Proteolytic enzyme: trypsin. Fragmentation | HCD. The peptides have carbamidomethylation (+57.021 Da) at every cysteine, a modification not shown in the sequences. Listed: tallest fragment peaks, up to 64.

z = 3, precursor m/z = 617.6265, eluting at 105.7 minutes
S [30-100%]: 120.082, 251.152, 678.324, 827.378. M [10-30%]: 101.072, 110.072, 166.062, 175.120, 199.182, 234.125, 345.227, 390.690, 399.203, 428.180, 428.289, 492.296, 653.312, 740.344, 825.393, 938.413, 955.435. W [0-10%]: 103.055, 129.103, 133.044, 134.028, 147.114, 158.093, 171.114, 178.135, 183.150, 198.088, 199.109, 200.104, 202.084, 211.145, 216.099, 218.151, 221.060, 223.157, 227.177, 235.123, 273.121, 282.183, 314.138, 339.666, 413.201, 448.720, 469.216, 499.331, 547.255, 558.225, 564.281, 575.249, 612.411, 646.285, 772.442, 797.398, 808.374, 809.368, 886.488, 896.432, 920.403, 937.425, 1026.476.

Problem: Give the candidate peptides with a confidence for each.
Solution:
1. LHPTDNFAQ(+0.98)SSCFGLR (prob. 0.99)

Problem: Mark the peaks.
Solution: [(175.120, "y_1"), (345.227, "y_3"), (492.296, "y_4"), (955.435, "y_8"), (1026.476, "y_9"), (251.152, "b_2"), (564.281, "b_5"), (678.324, "b_6"), (339.666, "b_6^2"), (825.393, "b_7"), (413.201, "b_7^2"), (896.432, "b_8"), (448.720, "b_8^2"), (158.093, "y_1-NH3"), (809.368, "y_7-NH3"), (937.425, "y_8-H2O"), (938.413, "y_8-NH3"), (469.216, "y_8-H2O^2"), (808.374, "b_7-NH3"), (223.157, "a_2"), (797.398, "a_7"), (171.114, "internal GL"), (199.109, "internal PT"), (314.138, "internal PTD"), (428.180, "internal PTDN"), (575.249, "internal PTDNF"), (646.285, "internal PTDNFA"), (110.072, "imm. H"), (120.082, "imm. F"), (133.044, "imm. C(cam)")]

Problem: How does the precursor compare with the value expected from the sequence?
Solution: Theoretical m/z = 617.6212, thus error = +8.6 ppm.

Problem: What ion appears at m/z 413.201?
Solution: Ion: b_7^2. m/z: 413.201. Corresponds to the first 7 residues (LHPTDNF), charge 2+.